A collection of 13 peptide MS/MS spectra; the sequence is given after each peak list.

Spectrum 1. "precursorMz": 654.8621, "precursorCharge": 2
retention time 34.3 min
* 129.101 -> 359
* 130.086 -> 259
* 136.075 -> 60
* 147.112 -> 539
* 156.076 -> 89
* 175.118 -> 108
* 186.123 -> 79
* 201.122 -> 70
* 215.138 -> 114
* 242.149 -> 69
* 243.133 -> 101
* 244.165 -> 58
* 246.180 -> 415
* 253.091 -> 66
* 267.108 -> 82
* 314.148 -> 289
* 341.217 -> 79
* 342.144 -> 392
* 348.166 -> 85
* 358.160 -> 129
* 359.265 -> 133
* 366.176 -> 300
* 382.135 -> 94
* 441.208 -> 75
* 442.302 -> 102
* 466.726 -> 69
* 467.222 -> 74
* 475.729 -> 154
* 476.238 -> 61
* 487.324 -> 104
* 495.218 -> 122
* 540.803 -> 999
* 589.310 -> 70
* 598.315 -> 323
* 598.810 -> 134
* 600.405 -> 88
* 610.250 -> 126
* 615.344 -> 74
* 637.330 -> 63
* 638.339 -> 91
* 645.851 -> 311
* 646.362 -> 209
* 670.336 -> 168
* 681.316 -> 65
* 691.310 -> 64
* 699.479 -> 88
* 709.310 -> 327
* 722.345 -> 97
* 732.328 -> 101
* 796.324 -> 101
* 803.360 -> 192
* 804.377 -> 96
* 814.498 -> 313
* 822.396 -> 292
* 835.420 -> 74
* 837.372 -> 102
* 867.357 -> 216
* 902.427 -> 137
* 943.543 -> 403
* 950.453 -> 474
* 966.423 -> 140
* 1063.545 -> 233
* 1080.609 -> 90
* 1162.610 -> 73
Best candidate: LDHEDVIQIVK (prob. 0.99)
Ion assignments: y1-H2O (129.101); y1-NH3 (130.086); y1 (147.112); a2 (201.122); int IQ (242.149); y2 (246.180); int DH (253.091); int HE (267.108); int VIQ (341.217); b3-H2O (348.166); y3 (359.265); b3 (366.176); int DHE (382.135); b8-H2O++ (466.726); b8-NH3++ (467.222); b8++ (475.729); y4 (487.324); b4 (495.218); y9++ (540.803); y10-H2O++ (589.310); y10++ (598.315); y5 (600.405); b5 (610.250); prec-H2O++ (645.851); a6 (681.316); b6-H2O (691.310); y6 (699.479); b6 (709.310); b7-H2O (804.377); y7 (814.498); b7 (822.396); y8 (943.543); b8 (950.453); b9 (1063.545); y9 (1080.609); b10 (1162.610)

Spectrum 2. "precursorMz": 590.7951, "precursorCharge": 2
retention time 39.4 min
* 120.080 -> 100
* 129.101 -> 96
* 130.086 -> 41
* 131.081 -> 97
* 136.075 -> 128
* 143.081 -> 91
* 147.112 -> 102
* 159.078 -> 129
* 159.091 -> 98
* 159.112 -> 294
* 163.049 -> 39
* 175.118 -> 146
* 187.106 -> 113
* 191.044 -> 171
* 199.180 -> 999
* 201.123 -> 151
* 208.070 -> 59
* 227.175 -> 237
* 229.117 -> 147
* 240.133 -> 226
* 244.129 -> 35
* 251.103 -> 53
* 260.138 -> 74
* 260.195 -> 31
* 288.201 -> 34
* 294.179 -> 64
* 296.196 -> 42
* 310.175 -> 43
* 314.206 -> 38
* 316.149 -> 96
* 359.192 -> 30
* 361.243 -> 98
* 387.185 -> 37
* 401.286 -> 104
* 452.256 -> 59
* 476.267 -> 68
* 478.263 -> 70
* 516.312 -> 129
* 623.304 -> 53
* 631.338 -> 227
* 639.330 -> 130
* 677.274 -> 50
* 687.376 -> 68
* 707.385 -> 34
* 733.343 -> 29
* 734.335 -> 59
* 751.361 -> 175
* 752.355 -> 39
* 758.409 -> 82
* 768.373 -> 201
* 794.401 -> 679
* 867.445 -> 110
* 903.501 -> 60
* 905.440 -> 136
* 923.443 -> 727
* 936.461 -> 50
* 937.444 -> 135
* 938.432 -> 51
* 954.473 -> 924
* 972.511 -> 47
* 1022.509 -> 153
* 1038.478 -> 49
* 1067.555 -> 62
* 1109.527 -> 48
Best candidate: ASVEYDDLLR (prob. 0.99)
Ion assignments: a2 (131.081); Y immonium (136.075); b2 (159.078); y1 (175.118); b3-H2O (240.133); y2 (288.201); int SVE (316.149); a4 (359.192); b4 (387.185); y3 (401.286); y4 (516.312); y5 (631.338); y6 (794.401); y7-H2O (905.440); y7 (923.443); y8 (1022.509)

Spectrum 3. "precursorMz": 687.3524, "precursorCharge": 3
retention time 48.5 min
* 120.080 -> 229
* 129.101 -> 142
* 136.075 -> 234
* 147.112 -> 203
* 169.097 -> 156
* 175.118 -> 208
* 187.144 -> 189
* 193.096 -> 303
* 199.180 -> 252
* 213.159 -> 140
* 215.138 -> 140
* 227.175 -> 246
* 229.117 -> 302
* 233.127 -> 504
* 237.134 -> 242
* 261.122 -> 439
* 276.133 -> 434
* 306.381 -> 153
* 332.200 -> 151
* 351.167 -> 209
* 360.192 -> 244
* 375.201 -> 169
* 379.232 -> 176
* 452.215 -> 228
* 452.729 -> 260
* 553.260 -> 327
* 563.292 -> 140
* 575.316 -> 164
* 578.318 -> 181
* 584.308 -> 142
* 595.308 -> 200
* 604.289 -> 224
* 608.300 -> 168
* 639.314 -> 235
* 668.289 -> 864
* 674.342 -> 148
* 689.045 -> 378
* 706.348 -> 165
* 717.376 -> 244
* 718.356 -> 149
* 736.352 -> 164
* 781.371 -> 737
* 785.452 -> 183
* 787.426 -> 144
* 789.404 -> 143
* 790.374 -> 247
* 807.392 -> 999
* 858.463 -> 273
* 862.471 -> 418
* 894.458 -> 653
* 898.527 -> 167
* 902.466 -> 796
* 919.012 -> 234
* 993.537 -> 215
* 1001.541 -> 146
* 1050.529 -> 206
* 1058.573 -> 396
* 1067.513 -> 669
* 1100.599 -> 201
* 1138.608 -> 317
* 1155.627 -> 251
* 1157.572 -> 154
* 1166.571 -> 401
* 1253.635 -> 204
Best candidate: PAPINDQAPYVILDTTM(ox)GK (prob. 0.99)
Ion assignments: y1-H2O (129.101); Y immonium (136.075); y1 (147.112); b2 (169.097); y3 (351.167); int PYV (360.192); b4 (379.232); y4 (452.215); y5 (553.260); y6-CH4SO (604.289); b6 (608.300); y6 (668.289); y7-CH4SO (717.376); b7-H2O (718.356); b7 (736.352); y7 (781.371); b8-NH3 (790.374); b8 (807.392); y8 (894.458); y9 (993.537); b10 (1067.513); b11 (1166.571); y11 (1253.635)

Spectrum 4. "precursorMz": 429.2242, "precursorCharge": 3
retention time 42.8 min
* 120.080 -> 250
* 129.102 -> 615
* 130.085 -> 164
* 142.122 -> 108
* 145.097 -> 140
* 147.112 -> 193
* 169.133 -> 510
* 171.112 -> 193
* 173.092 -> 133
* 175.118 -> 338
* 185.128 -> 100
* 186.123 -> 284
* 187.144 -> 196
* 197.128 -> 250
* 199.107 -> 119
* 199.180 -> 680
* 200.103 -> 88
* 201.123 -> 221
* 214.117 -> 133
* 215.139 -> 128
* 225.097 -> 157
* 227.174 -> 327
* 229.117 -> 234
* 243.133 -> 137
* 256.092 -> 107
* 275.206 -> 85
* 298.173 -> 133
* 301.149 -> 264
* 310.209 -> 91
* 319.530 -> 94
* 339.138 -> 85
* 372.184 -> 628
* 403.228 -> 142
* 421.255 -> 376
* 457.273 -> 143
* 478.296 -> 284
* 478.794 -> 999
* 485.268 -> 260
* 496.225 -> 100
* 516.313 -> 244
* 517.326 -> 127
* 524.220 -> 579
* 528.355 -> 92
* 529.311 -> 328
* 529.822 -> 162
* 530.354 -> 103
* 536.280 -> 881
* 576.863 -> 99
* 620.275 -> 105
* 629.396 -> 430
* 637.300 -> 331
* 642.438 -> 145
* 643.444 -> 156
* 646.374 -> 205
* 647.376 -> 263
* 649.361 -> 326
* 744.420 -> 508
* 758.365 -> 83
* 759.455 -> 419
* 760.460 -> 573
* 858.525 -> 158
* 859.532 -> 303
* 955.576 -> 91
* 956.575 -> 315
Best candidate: SHNANILDFVR (prob. 0.90)
Ion assignments: F immonium (120.080); y1 (175.118); b2 (225.097); b3 (339.138); y3 (421.255); a5 (496.225); b5 (524.220); y4 (536.280); b6-NH3 (620.275); b6 (637.300); y5 (649.361)

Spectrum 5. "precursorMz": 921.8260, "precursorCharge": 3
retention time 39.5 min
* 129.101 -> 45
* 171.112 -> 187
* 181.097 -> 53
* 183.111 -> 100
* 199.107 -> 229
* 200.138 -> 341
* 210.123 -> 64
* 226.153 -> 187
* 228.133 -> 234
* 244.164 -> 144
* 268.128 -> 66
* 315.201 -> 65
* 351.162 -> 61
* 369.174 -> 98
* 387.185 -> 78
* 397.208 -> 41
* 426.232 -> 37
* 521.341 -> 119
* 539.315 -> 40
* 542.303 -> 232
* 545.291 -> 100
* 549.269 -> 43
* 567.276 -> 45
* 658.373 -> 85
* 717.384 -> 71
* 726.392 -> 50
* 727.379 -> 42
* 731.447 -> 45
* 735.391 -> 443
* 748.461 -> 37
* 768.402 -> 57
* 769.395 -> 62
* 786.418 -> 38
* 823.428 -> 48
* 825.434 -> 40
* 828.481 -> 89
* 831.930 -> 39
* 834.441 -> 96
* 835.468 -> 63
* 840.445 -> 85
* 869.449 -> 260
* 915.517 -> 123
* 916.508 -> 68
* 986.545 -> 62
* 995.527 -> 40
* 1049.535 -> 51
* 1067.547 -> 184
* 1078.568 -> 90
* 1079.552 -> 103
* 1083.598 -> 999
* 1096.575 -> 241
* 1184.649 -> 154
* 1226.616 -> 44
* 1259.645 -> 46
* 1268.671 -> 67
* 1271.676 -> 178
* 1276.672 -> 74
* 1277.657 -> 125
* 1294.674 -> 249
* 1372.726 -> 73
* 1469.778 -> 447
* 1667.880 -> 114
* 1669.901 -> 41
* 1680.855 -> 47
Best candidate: QVPKPVVSC(cam)TPTPTSTPASGIITEAPK (prob. 0.99)
Ion assignments: y1-H2O (129.101); int GI (171.112); int TP-H2O (181.097); int TP (199.107); a2 (200.138); b2-H2O (210.123); y2-H2O (226.153); b2 (228.133); y2 (244.164); y3 (315.201); int TPTS (387.185); int TPTP (397.208); y4-H2O (426.232); int PKPVV (521.341); int PASGII (539.315); y11++ (542.303); y5 (545.291); y6 (658.373); y15-H2O++ (726.392); b7-NH3 (731.447); y15++ (735.391); b7 (748.461); y17-H2O++ (825.434); y8 (828.481); b16-H2O++ (831.930); y17++ (834.441); y9 (915.517); y10 (986.545); b9 (995.527); b10-H2O (1078.568); b10-NH3 (1079.552); y11 (1083.598); b10 (1096.575); y12 (1184.649); y25++ (1268.671); y13 (1271.676); b12-H2O (1276.672); b12-NH3 (1277.657); b12 (1294.674); y14 (1372.726); y15 (1469.778); y17 (1667.880); b16 (1680.855)

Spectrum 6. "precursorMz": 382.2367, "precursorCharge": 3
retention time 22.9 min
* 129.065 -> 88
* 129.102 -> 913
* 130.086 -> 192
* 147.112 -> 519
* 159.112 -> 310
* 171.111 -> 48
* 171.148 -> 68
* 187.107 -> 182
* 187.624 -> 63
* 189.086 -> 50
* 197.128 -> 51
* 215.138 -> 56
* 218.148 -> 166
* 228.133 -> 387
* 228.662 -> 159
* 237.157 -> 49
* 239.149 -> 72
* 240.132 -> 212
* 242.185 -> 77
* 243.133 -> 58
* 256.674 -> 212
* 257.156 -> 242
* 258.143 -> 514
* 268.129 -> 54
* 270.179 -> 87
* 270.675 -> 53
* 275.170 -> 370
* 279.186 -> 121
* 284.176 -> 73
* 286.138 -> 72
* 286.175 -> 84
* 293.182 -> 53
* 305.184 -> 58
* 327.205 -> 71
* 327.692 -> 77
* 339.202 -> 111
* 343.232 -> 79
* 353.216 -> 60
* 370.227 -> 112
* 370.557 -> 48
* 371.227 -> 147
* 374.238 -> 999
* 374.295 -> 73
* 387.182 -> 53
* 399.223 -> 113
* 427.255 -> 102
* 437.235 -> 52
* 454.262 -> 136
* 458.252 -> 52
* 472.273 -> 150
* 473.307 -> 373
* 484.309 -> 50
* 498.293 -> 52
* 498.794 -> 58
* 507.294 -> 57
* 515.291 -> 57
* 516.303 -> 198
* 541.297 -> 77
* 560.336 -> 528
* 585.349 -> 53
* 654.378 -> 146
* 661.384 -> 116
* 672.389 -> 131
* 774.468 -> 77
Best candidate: IKELTSVVQK (prob. 0.99)
Ion assignments: y1-H2O (129.102); y1-NH3 (130.086); y1 (147.112); int SV-CO (159.112); int SV (187.107); y3++ (187.624); int TS (189.086); int LT-H2O (197.128); int LT (215.138); int VQ (228.133); y4++ (237.157); b2 (242.185); int EL (243.133); y2-NH3 (258.143); y2 (275.170); b5-H2O++ (284.176); int SVV (286.175); b5++ (293.182); b6-H2O++ (327.692); a3 (343.232); b3-H2O (353.216); b3 (371.227); y3 (374.238); b8-NH3++ (427.255); int KELT (472.273); y4 (473.307); b4 (484.309); y9++ (516.303); y5 (560.336); b6-H2O (654.378); y6 (661.384); b6 (672.389); y7 (774.468)

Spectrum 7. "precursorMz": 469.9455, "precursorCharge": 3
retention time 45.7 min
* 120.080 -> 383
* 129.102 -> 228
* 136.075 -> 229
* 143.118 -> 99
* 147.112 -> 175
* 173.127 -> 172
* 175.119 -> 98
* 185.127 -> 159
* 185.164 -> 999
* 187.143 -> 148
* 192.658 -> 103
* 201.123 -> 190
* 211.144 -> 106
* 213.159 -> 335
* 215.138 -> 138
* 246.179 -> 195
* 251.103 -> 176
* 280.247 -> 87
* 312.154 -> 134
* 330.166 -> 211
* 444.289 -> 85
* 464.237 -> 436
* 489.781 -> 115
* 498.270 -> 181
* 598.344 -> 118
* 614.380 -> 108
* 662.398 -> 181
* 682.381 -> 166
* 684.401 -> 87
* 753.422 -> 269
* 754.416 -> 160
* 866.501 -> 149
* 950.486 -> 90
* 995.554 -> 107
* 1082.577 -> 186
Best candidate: LVLSEIAALHDVK (prob. 0.99)
Ion assignments: y1-H2O (129.102); y1 (147.112); int LS-CO (173.127); int IA (185.127); a2 (185.164); int LS (201.123); b2 (213.159); y2 (246.179); int LSE-H2O (312.154); int LSE (330.166); y4 (498.270); y11++ (598.344); y6 (682.381); y7 (753.422); y8 (866.501); y9 (995.554); y10 (1082.577)

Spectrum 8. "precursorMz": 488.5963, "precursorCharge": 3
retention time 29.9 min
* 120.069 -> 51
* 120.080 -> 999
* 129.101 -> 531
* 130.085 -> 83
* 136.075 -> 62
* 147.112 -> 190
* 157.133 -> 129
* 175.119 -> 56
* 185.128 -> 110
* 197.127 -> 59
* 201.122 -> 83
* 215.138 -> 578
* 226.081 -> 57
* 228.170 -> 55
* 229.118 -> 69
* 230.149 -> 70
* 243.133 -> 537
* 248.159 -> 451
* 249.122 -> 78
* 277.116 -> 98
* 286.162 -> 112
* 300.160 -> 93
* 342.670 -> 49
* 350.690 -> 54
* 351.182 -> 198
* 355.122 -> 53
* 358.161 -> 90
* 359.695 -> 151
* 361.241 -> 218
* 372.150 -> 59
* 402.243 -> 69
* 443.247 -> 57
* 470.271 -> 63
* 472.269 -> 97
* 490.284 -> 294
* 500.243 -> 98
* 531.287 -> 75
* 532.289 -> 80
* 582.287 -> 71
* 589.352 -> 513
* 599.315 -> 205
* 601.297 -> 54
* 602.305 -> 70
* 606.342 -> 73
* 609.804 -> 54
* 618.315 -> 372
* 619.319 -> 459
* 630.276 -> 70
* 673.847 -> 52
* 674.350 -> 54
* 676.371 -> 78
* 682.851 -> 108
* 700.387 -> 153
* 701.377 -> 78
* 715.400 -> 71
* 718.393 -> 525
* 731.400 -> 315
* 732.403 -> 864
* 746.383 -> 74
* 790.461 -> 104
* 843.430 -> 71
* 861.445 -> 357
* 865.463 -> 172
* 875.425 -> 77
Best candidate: VKQNEFEVEITK (prob. 0.99)
Ion assignments: F immonium (120.080); y1-H2O (129.101); y1-NH3 (130.085); y1 (147.112); int IT-H2O (197.127); int EV-CO (201.122); int IT (215.138); b2 (228.170); int EV (229.118); y2-H2O (230.149); int EI (243.133); y2 (248.159); int EF-CO (249.122); int EF (277.116); b5++ (300.160); y6-H2O++ (350.690); y6-NH3++ (351.182); int EVE (358.161); y6++ (359.695); y3 (361.241); int QNE (372.150); int VEIT (443.247); b4 (470.271); y4-H2O (472.269); y4 (490.284); int KQNE (500.243); b5-NH3 (582.287); y5 (589.352); b5 (599.315); y10-H2O++ (609.804); y11-H2O++ (673.847); y11-NH3++ (674.350); y11++ (682.851); y6-H2O (700.387); y6-NH3 (701.377); y6 (718.393); b6 (746.383); y7 (865.463); b7 (875.425)

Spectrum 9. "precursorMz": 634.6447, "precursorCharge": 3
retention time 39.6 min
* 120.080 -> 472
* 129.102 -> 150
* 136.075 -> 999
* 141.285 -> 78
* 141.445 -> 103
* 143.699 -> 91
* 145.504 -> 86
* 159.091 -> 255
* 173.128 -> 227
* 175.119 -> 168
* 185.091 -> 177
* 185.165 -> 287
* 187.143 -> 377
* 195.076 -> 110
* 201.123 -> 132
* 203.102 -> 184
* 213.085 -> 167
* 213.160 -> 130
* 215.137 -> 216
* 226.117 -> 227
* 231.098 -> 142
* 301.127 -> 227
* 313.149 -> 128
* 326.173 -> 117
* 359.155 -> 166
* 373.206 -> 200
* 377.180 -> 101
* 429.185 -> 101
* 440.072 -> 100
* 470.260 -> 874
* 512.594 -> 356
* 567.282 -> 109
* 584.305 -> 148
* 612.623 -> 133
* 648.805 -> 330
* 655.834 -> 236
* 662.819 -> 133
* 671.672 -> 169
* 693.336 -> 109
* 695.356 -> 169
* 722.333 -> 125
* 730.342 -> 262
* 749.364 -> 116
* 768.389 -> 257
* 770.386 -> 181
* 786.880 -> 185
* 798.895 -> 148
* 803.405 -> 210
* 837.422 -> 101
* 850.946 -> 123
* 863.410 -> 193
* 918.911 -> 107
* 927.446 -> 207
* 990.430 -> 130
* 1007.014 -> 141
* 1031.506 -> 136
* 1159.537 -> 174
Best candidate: ETVIYHQNFWNPPEK (prob. 0.99)
Ion assignments: F immonium (120.080); y1-H2O (129.102); Y immonium (136.075); W immonium (159.091); int TV-CO (173.128); int VI-CO (185.165); int TV (201.123); a2 (203.102); b2-H2O (213.085); int VI (213.160); b2 (231.098); int YH (301.127); y3 (373.206); y6-NH3++ (377.180); int YHQ (429.185); y4 (470.260); y5-NH3 (567.282); y5 (584.305); y10++ (648.805); y11++ (730.342); y6 (770.386); y12++ (786.880); y8 (1031.506); y9 (1159.537)

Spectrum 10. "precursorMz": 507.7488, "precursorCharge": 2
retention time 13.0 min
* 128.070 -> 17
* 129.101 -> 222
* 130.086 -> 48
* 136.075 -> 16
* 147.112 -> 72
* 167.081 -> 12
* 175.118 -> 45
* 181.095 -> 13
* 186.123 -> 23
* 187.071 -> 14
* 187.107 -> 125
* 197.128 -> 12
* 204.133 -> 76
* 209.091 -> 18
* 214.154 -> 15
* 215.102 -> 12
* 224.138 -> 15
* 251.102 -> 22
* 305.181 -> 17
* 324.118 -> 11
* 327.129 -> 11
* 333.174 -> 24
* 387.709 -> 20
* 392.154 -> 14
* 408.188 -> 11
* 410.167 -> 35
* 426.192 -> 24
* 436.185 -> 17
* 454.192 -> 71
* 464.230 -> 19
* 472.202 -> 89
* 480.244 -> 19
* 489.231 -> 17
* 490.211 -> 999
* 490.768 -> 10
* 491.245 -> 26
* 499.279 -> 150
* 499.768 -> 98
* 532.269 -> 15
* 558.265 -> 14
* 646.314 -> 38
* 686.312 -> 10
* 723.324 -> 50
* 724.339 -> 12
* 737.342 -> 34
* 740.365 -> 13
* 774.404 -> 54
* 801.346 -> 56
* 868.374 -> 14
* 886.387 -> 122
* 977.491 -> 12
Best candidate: KYDQFGEK (prob. 0.85)
Ion assignments: y1-H2O (129.101); y1-NH3 (130.086); Y immonium (136.075); y1 (147.112); y3 (333.174); y4 (480.244); y6 (723.324); b7 (868.374); y7 (886.387)

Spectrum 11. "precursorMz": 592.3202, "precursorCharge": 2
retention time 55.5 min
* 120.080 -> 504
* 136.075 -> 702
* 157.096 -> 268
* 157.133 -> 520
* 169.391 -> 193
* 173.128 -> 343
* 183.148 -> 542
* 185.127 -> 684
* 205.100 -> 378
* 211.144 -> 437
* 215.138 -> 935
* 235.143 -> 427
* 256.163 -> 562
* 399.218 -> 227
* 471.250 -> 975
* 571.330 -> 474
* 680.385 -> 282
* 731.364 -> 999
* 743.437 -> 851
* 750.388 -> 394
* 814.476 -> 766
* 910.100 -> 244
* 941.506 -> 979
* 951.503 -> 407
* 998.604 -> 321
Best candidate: EIPLC(cam)WLPR (prob. 0.90)
Ion assignments: a2 (215.138); y7++ (471.250); y4 (571.330); y5 (731.364); y7 (941.506)

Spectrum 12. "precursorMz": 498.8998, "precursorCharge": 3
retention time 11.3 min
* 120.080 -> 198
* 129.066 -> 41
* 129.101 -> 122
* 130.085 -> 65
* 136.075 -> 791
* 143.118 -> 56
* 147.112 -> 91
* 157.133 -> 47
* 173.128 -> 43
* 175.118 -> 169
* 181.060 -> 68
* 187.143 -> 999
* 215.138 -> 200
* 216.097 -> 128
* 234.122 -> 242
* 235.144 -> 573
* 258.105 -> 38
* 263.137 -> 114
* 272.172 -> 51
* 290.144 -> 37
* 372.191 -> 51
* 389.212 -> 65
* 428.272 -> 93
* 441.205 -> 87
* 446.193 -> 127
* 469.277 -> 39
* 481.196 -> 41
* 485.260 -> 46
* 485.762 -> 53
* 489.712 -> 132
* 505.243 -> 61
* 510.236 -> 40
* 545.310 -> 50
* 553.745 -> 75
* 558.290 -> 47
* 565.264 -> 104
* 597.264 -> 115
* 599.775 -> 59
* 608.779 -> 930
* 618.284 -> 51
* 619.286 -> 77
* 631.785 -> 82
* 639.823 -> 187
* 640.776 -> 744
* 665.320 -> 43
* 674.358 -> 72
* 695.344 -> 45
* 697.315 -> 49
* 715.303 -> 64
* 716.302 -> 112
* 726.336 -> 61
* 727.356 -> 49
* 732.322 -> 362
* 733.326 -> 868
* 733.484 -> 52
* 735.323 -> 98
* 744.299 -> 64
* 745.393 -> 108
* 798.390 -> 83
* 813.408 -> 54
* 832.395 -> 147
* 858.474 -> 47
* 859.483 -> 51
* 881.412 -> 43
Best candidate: TLSSSM(ox)EEADRPR (prob. 0.99)
Ion assignments: y1 (175.118); a2 (187.143); b2 (215.138); y2 (272.172); y6++ (372.191); y3 (428.272); y8++ (510.236); y9++ (553.745); y10-CH4SO++ (565.264); y10++ (597.264); y11-CH4SO++ (608.779); y11-H2O++ (631.785); y11++ (640.776); y12-CH4SO++ (665.320); y12++ (697.315)

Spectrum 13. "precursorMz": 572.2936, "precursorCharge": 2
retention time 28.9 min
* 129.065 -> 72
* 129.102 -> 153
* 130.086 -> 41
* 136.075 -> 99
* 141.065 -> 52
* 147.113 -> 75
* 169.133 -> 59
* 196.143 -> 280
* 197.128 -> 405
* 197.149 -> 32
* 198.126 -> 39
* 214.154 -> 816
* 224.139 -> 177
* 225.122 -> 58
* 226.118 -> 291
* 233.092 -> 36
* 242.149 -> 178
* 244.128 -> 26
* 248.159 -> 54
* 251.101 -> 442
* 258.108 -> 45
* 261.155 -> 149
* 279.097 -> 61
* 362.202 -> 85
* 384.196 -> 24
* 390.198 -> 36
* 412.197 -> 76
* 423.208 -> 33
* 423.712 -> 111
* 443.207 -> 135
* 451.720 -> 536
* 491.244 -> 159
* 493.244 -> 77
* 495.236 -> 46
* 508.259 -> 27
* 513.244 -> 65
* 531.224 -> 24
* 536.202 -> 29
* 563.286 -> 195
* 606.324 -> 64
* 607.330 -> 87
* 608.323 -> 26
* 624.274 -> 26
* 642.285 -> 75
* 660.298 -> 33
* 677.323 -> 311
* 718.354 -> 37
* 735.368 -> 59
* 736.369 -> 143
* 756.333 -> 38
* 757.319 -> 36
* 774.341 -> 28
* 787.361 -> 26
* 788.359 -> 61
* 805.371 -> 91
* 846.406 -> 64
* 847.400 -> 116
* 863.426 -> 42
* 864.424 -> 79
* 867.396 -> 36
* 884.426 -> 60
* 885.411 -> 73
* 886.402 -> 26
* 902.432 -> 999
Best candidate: QLPQWTENK (prob. 0.99)
Ion assignments: y1-H2O (129.102); y1-NH3 (130.086); y1 (147.113); a2 (214.154); b2-H2O (224.139); b2-NH3 (225.122); int PQ (226.118); b2 (242.149); y2-NH3 (244.128); y2 (261.155); y3 (390.198); int PQW (412.197); y7-NH3++ (443.207); y7++ (451.720); y4 (491.244); y8++ (508.259); int PQWT (513.244); prec-H2O++ (563.286); int PQWTE (642.285); y5-NH3 (660.298); y5 (677.323); b6-H2O (736.369); y6-H2O (787.361); y6-NH3 (788.359); y6 (805.371); y7-H2O (884.426); y7-NH3 (885.411); y7 (902.432)

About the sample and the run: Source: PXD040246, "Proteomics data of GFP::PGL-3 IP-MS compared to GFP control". This one is from Caenorhabditis elegans. Embryo extracts incubated with GFP-Trap beads, washed, boiled in SDS buffer, SDS-PAGE and in-gel digestion; nanoLC (C18, 73-min gradient) on Orbitrap Exploris 480 with FAIMS Pro (CV -45/-65), DDA, label-free quantification. Conditions of this sample: material: embryos; treatment: heat stress (26 °C); extract: GFP-Trap immunoprecipitation. The protease used was trypsin. Instrument: Orbitrap Exploris 480 (fragmentation by HCD).